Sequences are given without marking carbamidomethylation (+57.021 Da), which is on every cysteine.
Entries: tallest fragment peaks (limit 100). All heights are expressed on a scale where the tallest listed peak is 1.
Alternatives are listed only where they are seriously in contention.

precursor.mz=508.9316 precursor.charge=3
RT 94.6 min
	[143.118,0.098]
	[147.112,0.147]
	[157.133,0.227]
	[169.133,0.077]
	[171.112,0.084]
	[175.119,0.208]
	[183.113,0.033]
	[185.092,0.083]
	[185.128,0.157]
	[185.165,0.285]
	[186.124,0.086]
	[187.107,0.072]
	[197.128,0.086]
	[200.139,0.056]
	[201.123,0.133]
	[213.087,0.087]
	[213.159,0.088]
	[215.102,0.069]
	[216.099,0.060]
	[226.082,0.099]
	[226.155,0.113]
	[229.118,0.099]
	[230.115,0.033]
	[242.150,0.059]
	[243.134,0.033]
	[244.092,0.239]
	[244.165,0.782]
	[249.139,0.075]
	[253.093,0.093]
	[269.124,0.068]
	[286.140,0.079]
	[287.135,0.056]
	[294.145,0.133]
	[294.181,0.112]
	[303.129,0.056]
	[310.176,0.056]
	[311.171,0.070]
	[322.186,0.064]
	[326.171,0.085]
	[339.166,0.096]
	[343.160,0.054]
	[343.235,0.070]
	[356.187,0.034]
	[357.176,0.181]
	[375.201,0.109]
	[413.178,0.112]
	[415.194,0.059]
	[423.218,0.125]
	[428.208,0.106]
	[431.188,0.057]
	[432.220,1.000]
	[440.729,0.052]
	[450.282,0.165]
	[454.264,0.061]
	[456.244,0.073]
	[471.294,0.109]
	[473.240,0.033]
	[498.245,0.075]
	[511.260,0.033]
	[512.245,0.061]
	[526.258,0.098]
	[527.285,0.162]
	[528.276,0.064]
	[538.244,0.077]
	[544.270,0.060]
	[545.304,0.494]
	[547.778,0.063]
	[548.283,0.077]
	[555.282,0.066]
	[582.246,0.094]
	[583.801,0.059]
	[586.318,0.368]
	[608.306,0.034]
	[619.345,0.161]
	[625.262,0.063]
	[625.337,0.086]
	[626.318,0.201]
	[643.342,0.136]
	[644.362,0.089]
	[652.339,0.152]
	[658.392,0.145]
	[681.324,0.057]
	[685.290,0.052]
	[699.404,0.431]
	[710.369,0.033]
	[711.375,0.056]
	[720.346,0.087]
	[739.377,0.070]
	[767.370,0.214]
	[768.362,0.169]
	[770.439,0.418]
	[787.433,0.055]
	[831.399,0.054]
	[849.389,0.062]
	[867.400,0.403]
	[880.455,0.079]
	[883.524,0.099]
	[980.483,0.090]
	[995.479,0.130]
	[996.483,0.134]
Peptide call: WVHDSIEILGAER [99%]
Chemical formula: C68H105N19O21
Precursor mass error: -0.2 ppm
Peak identities:
- 175.12: y1
- 375.20: y3
- 432.22: y4
- 545.30: y5
- 658.39: y6
- 787.43: y7
- 423.22: b3
- 538.24: b4
- 867.40: b7
- 980.48: b8
- 287.14: y2-NH3
- 415.19: y4-NH3
- 527.29: y5-H2O
- 528.28: y5-NH3
- 720.35: b6-H2O
- 849.39: b7-H2O
- 242.15: internal LGA
Another precursor seems to contribute: IVSNTGALALDQVPK [z=3] - y1 147.11, b2 213.16, y2 244.17, y3 343.24, y4 471.29, y5 586.32, b7 643.34, y6 699.40, y7 770.44, y8 883.52

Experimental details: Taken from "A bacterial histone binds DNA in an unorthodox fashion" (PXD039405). Sample conditions: organism: Bdellovibrio bacteriovorus; material: cells; extract: whole cell extract; method: Q Exactive, HCD, 120 min gradient. Digestion enzyme: trypsin. Ions fragmented via HCD.